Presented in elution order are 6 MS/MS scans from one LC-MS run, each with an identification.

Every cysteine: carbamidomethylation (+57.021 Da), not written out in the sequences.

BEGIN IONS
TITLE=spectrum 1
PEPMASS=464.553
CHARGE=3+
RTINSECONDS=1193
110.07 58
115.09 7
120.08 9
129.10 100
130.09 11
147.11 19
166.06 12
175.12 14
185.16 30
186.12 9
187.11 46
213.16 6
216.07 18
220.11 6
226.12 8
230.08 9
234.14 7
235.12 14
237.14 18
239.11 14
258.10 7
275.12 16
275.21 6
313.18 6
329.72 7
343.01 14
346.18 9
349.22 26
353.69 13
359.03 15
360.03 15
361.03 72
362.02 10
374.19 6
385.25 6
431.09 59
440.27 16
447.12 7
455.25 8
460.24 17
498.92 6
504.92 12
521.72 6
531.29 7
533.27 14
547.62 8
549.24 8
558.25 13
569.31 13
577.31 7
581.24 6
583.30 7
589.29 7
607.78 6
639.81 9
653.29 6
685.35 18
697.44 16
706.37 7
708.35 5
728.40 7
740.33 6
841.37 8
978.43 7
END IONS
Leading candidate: IVHHTSFEM(+15.99)M(+15.99)K
Confidence in the match: 90%
Protein: Sulfotransferase 1B1 (Sult1b1, Q9QWG7); Organism: Mus musculus; Precursor neutral mass: 1390.637 Da
What each peak is: immonium H = 110.07, immonium F = 120.08, y_1-H2O = 129.10, y_1-NH3 = 130.09, y_1 = 147.11, a_2 = 185.16, b_2 = 213.16, y_8++ = 521.72, y_9-H2O++ = 581.24, y_5-CH4SO = 653.29, y_6-CH4SO = 740.33, y_7-CH4SO = 841.37

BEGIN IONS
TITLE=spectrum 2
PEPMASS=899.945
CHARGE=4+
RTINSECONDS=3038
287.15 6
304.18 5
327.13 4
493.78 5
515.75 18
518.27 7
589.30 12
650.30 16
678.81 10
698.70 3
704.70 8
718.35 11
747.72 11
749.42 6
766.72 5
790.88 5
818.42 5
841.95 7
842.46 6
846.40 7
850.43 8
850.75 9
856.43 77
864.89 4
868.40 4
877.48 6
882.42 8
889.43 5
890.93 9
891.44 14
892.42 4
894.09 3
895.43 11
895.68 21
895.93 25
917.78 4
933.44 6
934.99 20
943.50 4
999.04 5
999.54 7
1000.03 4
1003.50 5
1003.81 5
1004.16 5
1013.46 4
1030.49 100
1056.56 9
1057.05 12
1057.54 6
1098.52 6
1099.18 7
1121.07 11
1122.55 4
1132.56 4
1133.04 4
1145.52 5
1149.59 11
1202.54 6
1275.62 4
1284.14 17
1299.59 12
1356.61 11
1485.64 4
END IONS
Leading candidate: FRPQTISRPLMGLGQADKDEGPGDPSQEAGTQGR
Confidence in the match: 99%
Protein: Opioid growth factor receptor (Ogfr, Q99PG2); Organism: Mus musculus; Precursor neutral mass: 3595.751 Da
What each peak is: b_2-NH3 = 287.15, b_2 = 304.18, int GPGD = 327.13, b_8++ = 493.78, y_10++ = 515.75, y_5 = 518.27, y_6 = 589.30, y_13++ = 650.30, y_14++ = 678.81, b_19+++ = 704.70, y_7 = 718.35, b_20+++ = 747.72, b_13++ = 749.42, b_21+++ = 766.72, b_15++ = 841.95, y_8 = 846.40, b_24+++ = 856.43, y_17++ = 864.89, b_16++ = 877.48, parent-H2O++++ = 895.43, parent-NH3++++ = 895.68, parent-NH3++++ isotope = 895.93, b_26+++ = 917.78, y_9 = 933.44, b_17++ = 934.99, b_18++ = 999.04, b_18++ isotope = 999.54, b_28+++ = 1003.50, y_10-NH3 = 1013.46, y_10 = 1030.49, b_19++ = 1056.56, b_19++ isotope = 1057.05, y_32+++ = 1098.52, b_20++ = 1121.07, b_32+++ = 1122.55, y_11 = 1145.52, b_21++ = 1149.59, y_12 = 1202.54, b_24-NH3++ = 1275.62, b_24++ = 1284.14, y_13 = 1299.59, y_14 = 1356.61, y_15 = 1485.64

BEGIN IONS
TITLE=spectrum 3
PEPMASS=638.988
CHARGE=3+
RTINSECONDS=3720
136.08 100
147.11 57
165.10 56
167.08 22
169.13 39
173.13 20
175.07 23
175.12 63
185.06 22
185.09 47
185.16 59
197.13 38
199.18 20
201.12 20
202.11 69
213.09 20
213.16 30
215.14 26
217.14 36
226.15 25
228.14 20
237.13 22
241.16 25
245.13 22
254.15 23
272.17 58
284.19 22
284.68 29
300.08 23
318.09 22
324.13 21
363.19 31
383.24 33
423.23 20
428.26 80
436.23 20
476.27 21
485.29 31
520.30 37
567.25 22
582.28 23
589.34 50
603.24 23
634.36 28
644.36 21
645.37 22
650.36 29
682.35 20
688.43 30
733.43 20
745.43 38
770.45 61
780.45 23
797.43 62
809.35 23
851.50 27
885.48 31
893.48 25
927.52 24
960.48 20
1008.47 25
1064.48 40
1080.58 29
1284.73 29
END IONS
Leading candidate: FCADHPFLFFIHHVK
Confidence in the match: 90%
Precursor neutral mass: 1913.942 Da
What each peak is: y_1 = 147.11, y_3 = 383.24, y_4 = 520.30, y_6 = 780.45, y_7 = 927.52, y_10 = 1284.73

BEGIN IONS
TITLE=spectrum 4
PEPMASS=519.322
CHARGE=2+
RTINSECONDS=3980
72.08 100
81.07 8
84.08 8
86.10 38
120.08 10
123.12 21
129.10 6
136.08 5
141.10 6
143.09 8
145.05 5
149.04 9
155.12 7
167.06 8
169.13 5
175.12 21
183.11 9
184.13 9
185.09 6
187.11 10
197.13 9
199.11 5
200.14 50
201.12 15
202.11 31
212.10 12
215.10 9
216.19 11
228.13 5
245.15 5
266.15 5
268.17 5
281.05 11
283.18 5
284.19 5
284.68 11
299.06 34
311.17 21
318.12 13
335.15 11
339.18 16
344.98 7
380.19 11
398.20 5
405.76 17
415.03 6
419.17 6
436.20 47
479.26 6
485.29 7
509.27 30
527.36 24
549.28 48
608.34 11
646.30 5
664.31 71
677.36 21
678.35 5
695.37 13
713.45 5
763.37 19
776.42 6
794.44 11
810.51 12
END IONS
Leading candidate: NLPSVPGLLK
Confidence in the match: 90%
Protein: Amine oxidase [flavin-containing] A (Maoa, Q64133); Organism: Mus musculus; Precursor neutral mass: 1036.629 Da
What each peak is: immonium V = 72.08, immonium K-NH3 = 84.08, immonium L/I = 86.10, y_1-H2O = 129.10, a_2 = 200.14, b_2 = 228.13, int PGL = 268.17, y_8++ = 405.76, y_5 = 527.36, b_6 = 608.34, y_7 = 713.45, y_8 = 810.51
Likely interfering peptide: VPTPNVSVVDLTCR/3 at m/z 519.61, with y_1 = 175.12, b_2 = 197.13, y_2 = 335.15, y_3 = 436.20, b_5 = 509.27, y_4 = 549.28, y_5 = 664.31, b_7 = 695.37, y_6 = 763.37, b_8 = 794.44

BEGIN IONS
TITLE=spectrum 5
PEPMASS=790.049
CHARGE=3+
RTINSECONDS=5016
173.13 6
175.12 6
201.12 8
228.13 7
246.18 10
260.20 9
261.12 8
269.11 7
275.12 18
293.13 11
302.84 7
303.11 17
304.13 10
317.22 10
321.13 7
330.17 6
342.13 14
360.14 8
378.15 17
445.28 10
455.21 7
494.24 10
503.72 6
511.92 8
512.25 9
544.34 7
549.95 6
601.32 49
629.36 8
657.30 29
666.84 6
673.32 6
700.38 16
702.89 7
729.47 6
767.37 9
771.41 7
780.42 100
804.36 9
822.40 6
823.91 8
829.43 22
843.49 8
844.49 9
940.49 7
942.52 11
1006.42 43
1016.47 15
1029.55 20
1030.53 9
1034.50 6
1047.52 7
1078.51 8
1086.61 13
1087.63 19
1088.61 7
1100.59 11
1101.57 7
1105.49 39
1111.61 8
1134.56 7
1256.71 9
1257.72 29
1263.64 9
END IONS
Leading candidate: HGGELYFSDVYASLEVPEDIK
Confidence in the match: 99%
Protein: Arsenite methyltransferase (As3mt, Q91WU5); Organism: Mus musculus; Precursor neutral mass: 2367.125 Da
What each peak is: y_2 = 260.20, int SLE = 330.17, int PED = 342.13, int EVPE = 455.21, b_5 = 494.24, b_9++ = 503.72, y_5 = 601.32, b_6 = 657.30, y_6 = 700.38, b_7 = 804.36, y_7 = 829.43, y_8 = 942.52, b_9 = 1006.42, y_9 = 1029.55, y_19-H2O++ = 1078.51, y_10 = 1100.59, b_10 = 1105.49, y_11 = 1263.64

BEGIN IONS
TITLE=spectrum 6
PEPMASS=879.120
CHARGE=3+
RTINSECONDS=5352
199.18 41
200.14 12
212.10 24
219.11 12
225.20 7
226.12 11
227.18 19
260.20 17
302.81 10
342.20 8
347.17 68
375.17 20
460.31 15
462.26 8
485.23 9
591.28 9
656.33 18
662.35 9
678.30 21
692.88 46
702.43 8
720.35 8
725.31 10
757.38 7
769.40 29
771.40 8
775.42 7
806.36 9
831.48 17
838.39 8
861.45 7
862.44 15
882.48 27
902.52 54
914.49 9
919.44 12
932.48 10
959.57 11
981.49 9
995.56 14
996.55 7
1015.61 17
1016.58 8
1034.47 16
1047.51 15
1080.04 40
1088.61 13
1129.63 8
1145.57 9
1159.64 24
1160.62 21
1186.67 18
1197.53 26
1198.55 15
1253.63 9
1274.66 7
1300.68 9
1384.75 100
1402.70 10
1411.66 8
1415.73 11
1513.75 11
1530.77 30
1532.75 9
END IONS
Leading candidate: SHAVFNIIITQTLYDLQSGNSGEK
Confidence in the match: 99%
Protein: Kinesin-like protein KIF13A (Kif13a, Q9EQW7); Organism: Mus musculus; Precursor neutral mass: 2634.338 Da
What each peak is: y_6 = 591.28, b_6 = 656.33, y_7 = 678.30, b_7 = 769.40, y_8 = 806.36, b_8 = 882.48, y_9 = 919.44, y_18-H2O++ = 981.49, b_9 = 995.56, y_10 = 1034.47, y_11 = 1197.53, y_23++ = 1274.66, y_13 = 1411.66

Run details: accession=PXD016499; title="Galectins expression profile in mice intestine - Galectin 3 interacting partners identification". The sample analysed here came from Mus musculus. Conditions of this sample: strain: C57BL/6; material: jejunum enterocytes. Digestion was done with trypsin. MS/MS fragmentation: HCD.